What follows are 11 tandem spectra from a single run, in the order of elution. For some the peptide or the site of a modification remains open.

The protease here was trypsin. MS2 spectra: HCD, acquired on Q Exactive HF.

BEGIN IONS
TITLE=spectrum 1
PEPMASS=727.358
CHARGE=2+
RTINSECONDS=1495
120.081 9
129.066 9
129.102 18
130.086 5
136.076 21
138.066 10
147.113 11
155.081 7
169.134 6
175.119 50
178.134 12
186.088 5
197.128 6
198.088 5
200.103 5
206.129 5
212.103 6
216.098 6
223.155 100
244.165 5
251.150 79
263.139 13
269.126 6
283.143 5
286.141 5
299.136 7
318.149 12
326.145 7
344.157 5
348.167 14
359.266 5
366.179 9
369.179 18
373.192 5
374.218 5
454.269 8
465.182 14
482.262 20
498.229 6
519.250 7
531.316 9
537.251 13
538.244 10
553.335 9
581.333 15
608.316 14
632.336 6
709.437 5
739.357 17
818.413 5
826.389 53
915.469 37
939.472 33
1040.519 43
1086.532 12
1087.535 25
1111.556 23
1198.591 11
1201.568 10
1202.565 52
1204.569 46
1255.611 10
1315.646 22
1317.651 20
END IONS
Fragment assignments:
175.119  y1
519.250  y4
632.336  y5
818.413  y6
915.469  y7
1086.532  y9
1201.568  y10
251.150  b2
366.179  b3
537.251  b5
348.167  b3-H2O
223.155  a2
269.126  int(GNP)
286.141  int(LDG)
1087.535  y9 isotope
1202.565  y10 isotope
Hits:
* HLDGNPWLQTDR as its M+2 isotope	99%
Matched intensity: 41%
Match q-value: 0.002

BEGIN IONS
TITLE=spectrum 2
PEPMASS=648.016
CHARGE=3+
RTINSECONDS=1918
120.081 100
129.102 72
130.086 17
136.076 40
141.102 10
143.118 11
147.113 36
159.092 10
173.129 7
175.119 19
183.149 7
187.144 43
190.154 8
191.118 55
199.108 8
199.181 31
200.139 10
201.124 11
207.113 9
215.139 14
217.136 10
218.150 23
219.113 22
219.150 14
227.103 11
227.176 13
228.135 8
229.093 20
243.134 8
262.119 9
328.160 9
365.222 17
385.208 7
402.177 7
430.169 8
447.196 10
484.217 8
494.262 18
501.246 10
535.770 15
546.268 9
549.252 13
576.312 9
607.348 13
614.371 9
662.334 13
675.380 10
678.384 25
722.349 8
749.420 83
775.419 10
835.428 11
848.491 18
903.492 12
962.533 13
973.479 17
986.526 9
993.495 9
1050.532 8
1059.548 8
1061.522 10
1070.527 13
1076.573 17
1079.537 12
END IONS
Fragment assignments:
147.113  y1
218.150  y2
549.252  y5
662.334  y6
775.419  y7
993.495  y9
129.102  y1-H2O
130.086  y1-NH3
200.139  y2-H2O
201.124  y2-NH3
219.150  b5-H2O++
Hits:
* KVGLGHGNLASMLLSEDAK as its M+2 isotope	90%
Matched intensity: 20%
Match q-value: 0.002

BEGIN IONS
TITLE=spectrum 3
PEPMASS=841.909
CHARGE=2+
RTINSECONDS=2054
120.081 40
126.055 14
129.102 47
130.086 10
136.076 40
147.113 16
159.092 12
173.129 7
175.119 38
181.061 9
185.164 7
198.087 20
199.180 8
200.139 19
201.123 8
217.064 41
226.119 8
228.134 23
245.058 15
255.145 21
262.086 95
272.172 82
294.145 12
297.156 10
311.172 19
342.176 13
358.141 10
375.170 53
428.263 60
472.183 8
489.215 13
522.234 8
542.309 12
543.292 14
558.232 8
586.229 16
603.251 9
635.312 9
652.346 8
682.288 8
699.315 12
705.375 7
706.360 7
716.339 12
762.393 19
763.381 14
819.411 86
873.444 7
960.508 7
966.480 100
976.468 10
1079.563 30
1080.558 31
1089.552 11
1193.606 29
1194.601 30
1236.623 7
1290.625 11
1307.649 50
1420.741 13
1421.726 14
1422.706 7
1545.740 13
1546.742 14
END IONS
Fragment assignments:
175.119  y1
272.172  y2
428.263  y4
542.309  y5
705.375  y6
762.393  y7
819.411  y8
966.480  y9
1079.563  y10
1193.606  y11
1307.649  y12
1420.741  y13
262.086  b2
375.170  b3
489.215  b4
603.251  b5
716.339  b6
255.145  y2-NH3
1290.625  y12-NH3
198.087  b2-CH4SO
245.058  b2-NH3
311.172  b3-CH4SO
358.141  b3-NH3
472.183  b4-NH3
586.229  b5-NH3
652.346  b6-CH4SO
699.315  b6-NH3
200.139  int(NL-CO)
228.134  int(NL)
342.176  int(NLN)
120.081  immonium F
136.076  immonium Y
1080.558  y10 isotope
1194.601  y11 isotope
Hits:
* M[+15.9949]NLNNLFGGYNGVPR as its M+1 isotope	99%
Matched intensity: 74%
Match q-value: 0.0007

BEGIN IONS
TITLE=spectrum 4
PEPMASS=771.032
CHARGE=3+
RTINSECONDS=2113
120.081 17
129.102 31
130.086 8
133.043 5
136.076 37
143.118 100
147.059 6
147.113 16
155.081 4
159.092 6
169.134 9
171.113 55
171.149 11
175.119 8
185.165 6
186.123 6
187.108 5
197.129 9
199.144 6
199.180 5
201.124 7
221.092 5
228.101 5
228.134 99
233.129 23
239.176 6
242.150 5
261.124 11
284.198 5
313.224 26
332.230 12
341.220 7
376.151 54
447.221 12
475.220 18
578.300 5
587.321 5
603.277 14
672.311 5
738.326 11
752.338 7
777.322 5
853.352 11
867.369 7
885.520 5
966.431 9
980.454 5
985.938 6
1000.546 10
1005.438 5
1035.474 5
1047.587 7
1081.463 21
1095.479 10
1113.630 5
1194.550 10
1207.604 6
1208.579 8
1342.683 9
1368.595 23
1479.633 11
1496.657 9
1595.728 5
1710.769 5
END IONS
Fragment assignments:
147.113  y1
332.230  y3
578.300  y5
738.326  y6
853.352  y7
966.431  y8
1081.463  y9
1194.550  y10
1368.595  y11
1496.657  y12
1595.728  y13
1710.769  y14
985.938  y16++
171.113  b2
228.134  b3
341.220  b4
129.102  y1-H2O
130.086  y1-NH3
1479.633  y12-NH3
143.118  a2
313.224  a4
186.123  int(GK)
233.129  int(PY-CO)
261.124  int(PY)
376.151  int(PYD)
475.220  int(PYDV)
603.277  int(PYDVQ)
777.322  int(PYDVQC[+71.0371])
133.043  immonium C(cam)
136.076  immonium Y
Hits:
* AVGLPYDVQC[+71.0371]IDIDC[+57.0215]MDGKK	90%
Matched intensity: 74%
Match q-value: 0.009

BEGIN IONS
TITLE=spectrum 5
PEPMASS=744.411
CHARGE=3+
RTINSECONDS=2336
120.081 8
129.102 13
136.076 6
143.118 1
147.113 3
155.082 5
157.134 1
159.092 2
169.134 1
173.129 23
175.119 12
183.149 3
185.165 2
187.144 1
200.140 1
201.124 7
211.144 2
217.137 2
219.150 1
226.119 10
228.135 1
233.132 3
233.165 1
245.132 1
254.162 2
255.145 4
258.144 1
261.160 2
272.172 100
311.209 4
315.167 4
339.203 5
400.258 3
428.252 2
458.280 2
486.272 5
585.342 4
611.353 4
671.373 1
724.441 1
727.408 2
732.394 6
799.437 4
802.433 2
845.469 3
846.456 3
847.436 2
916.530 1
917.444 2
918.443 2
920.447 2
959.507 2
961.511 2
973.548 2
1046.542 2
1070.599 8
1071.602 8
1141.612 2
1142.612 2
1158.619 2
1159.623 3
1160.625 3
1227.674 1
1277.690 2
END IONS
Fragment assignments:
175.119  y1
272.172  y2
486.272  y4
585.342  y5
916.530  y8
973.548  y9
1070.599  y10
201.124  b2
258.144  b3
315.167  b4
428.252  b5
671.373  b7
917.444  b9
1158.619  b11
254.162  y2-H2O
255.145  y2-NH3
173.129  a2
400.258  a5
155.082  int(PG)
183.149  int(LP-CO)
211.144  int(LP)
226.119  int(PGA)
228.135  int(LGG)
233.165  int(LF-CO)
261.160  int(LF)
339.203  int(LPGA)
120.081  immonium F
918.443  b9 isotope
1071.602  y10 isotope
1159.623  b11 isotope
1160.625  b11 2nd isotope
Hits:
* SLGGIKDMDKLPGALFVVDPR as its M+3 isotope	99%
Matched intensity: 74%
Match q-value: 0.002

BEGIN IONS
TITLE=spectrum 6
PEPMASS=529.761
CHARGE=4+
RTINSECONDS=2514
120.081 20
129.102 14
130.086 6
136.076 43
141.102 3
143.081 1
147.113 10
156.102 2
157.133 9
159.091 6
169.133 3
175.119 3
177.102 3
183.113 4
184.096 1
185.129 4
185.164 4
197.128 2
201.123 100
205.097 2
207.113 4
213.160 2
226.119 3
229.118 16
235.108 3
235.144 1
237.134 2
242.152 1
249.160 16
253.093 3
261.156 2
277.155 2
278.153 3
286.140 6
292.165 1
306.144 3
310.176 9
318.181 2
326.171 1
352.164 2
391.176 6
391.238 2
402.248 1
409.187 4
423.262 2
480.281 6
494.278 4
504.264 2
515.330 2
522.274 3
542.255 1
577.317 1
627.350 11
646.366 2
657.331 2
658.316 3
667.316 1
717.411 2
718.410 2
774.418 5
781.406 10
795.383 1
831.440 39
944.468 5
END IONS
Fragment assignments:
147.113  y1
261.156  y2
658.316  y5
795.383  y6
185.129  b2
129.102  y1-H2O
130.086  y1-NH3
157.133  a2
306.144  int(AAY)
352.164  int(VHD)
120.081  immonium F
136.076  immonium Y
Hits:
* IAAYVHDLASMFHSFYNK as its M+2 isotope	80%

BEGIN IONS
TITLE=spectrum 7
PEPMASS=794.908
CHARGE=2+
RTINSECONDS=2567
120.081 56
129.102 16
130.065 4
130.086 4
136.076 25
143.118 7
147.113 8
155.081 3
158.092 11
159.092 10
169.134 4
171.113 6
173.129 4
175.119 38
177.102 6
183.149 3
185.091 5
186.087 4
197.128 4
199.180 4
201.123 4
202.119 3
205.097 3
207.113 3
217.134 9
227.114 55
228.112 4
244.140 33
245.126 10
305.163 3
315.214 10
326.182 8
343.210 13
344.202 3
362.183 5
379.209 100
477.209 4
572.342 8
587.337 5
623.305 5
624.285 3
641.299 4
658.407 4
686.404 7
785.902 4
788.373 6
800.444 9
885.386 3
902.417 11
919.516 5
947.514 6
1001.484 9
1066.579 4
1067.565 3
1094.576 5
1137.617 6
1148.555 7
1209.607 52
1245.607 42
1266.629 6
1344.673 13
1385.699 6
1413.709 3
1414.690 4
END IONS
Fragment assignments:
175.119  y1
379.209  y3
641.299  y5
788.373  y6
902.417  y7
1001.484  y8
1148.555  y9
1245.607  y10
623.305  y10++
1344.673  y11
244.140  b2
343.210  b3
587.337  b5
686.404  b6
800.444  b7
947.514  b8
1094.576  b9
1209.607  b10
1266.629  b11
1413.709  b12
158.092  y1-NH3
305.163  y2-NH3
362.183  y3-NH3
477.209  y4-NH3
624.285  y5-NH3
885.386  y7-NH3
227.114  b2-NH3
326.182  b3-NH3
315.214  a3
658.407  a6
919.516  a8
1066.579  a9
1385.699  a12
785.902  parent-NH3++
169.134  int(VP-CO)
177.102  int(GF-CO)
197.128  int(VP)
205.097  int(GF)
120.081  immonium F
Hits:
* SRVPFVNFFDGFR as its M+1 isotope	99%
Matched intensity: 78%
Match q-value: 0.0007

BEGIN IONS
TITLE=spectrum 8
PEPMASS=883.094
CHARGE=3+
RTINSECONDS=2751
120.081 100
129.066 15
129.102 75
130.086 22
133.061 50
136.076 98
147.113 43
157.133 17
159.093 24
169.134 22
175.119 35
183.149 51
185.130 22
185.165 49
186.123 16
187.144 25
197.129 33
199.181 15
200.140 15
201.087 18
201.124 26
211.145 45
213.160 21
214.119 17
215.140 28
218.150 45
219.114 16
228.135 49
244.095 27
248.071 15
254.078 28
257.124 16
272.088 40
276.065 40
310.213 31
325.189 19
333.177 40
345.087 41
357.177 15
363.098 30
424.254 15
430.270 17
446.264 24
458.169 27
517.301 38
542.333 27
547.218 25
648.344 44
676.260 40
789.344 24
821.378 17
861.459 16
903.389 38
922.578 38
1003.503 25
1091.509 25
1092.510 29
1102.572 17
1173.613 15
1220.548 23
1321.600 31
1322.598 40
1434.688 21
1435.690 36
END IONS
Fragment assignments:
147.113  y1
218.150  y2
333.177  y3
446.264  y4
517.301  y5
648.344  y6
861.459  y8
1091.509  y10
1220.548  y11
1321.600  y12
1434.688  y13
276.065  b2
363.098  b3
547.218  b5
676.260  b6
789.344  b7
903.389  b8
129.102  y1-H2O
130.086  y1-NH3
200.140  y2-H2O
201.124  y2-NH3
345.087  b3-H2O
458.169  b4-H2O
248.071  a2
310.213  int(PLV)
325.189  int(INP)
357.177  int(EIN)
424.254  int(NPLV)
1092.510  y10 isotope
1322.598  y12 isotope
1435.690  y13 isotope
Hits:
* DC[+57.0215]SLAEINPLVITEDDNVMALDAK as its M+1 isotope	99%
Matched intensity: 48%
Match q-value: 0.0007

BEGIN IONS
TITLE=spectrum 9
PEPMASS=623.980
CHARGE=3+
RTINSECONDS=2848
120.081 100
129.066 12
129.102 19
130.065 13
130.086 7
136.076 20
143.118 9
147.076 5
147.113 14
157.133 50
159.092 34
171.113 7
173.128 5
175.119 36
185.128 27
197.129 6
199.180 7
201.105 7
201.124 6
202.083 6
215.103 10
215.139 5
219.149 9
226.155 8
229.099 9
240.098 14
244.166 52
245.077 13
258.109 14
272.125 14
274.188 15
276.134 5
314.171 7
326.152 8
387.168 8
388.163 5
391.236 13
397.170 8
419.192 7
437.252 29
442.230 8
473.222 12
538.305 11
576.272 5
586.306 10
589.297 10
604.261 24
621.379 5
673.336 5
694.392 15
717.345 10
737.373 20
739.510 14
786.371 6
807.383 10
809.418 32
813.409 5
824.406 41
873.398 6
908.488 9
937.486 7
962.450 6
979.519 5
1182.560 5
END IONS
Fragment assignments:
175.119  y1
274.188  y2
437.252  y3
737.373  y5
824.406  y6
937.486  y7
185.128  b2
314.171  b3
442.230  b4
589.297  b5
807.383  y6-NH3
786.371  b7-NH3
157.133  a2
173.128  int(LS-CO)
201.124  int(LS)
202.083  int(SN)
215.103  int(VD)
240.098  int(EQ-H2O)
245.077  int(DE)
258.109  int(EQ)
276.134  int(QF)
388.163  int(SNW)
120.081  immonium F
136.076  immonium Y
159.092  immonium W
Hits:
* ALEQFVDELSNWYVR as its M+1 isotope	90%
* ALQEFVDELSNWYVR as its M+1 isotope	5%
Another sequence also explains some of the peaks.
Matched intensity: 54%
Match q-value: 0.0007

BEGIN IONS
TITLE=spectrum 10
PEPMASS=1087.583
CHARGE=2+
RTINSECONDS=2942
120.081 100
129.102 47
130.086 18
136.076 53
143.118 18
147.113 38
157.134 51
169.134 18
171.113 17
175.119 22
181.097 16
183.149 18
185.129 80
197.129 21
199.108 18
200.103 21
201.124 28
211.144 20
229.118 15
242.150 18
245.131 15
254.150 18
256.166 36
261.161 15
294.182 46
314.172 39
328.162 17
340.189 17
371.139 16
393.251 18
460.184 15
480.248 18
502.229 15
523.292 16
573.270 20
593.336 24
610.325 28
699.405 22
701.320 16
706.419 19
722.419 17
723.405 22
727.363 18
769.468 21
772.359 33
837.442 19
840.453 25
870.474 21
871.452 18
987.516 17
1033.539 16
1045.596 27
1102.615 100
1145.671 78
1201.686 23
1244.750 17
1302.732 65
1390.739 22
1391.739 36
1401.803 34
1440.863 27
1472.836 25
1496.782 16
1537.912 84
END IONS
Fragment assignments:
147.113  y1
294.182  y2
480.248  y4
593.336  y5
706.419  y6
1045.596  y9
1102.615  y10
1201.686  y11
1302.732  y12
1401.803  y13
1472.836  y14
185.129  b2
314.172  b3
502.229  b5
573.270  b6
772.359  b8
129.102  y1-H2O
130.086  y1-NH3
157.134  a2
143.118  int(AV-CO)
171.113  int(AV)
200.103  int(AQ)
201.124  int(VT)
229.118  int(LD)
254.150  int(VGP)
328.162  int(GAQA)
340.189  int(PEI)
120.081  immonium F
Hits:
* AIEMGAQAVTVGPEIILDAFK as its M+1 isotope	99%
Matched intensity: 53%
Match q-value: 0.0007

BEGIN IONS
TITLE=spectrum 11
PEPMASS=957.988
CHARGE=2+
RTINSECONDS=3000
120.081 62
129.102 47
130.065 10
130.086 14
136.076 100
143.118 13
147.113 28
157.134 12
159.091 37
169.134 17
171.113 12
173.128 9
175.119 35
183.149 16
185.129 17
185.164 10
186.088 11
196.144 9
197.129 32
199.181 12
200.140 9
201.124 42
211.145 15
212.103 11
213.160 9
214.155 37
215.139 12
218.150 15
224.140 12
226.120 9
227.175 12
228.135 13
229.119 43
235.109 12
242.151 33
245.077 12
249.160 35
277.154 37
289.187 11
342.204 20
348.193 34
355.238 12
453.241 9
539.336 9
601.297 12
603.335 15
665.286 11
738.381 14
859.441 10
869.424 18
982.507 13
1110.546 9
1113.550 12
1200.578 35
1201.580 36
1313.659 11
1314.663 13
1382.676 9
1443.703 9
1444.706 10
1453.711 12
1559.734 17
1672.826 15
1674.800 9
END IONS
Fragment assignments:
175.119  y1
738.381  y6
869.424  y7
982.507  y8
1113.550  y9
1200.578  y10
1313.659  y11
242.151  b2
355.238  b3
224.140  b2-H2O
453.241  b4-NH3
214.155  a2
342.204  int(LLD)
136.076  immonium Y
1201.580  y10 isotope
1314.663  y11 isotope
Hits:
* QLLDEISMLMAYEVTR as its M+3 isotope	99%
Matched intensity: 33%
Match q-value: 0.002